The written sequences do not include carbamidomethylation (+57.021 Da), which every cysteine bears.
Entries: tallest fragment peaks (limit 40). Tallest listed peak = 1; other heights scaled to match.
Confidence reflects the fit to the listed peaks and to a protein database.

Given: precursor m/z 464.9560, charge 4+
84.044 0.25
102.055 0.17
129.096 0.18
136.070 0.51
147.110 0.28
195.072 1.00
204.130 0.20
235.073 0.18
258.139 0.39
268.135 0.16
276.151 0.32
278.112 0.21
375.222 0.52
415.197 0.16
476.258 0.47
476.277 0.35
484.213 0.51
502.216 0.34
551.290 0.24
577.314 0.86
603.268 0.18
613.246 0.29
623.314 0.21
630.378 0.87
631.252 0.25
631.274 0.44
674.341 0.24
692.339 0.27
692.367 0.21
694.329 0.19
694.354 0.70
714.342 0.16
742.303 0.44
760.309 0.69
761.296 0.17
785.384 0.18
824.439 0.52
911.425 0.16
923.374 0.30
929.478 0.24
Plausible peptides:
* ERESEEYNQDTTVEK, high
Formula: C75H117N21O34 | Matched intensity: 49% | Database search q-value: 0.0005 | Neutral mass: 1855.795 Da
Matched peaks:
* 577.314 = y5+
* 760.309 = b6+
* 375.222 = y3+
* 484.213 = b4-H2O+
* 742.303 = b6-H2O+
* 631.274 = b5+
* 476.277 = y4+
* 502.216 = b4+
* 276.151 = y2+
* 923.374 = b7+
* 613.246 = b5-H2O+
* 147.110 = y1+
* 692.339 = y6+
* 84.044 = imm. E-H2O
* 674.341 = y6-H2O+
* 278.112 = int YN
* 603.268 = a5+
* 102.055 = a1+
* 415.197 = b3+

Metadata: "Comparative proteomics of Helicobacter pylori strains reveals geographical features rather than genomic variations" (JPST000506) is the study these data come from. The sample: organism: Helicobacter pylori. Enzymatic digestion was performed using trypsin.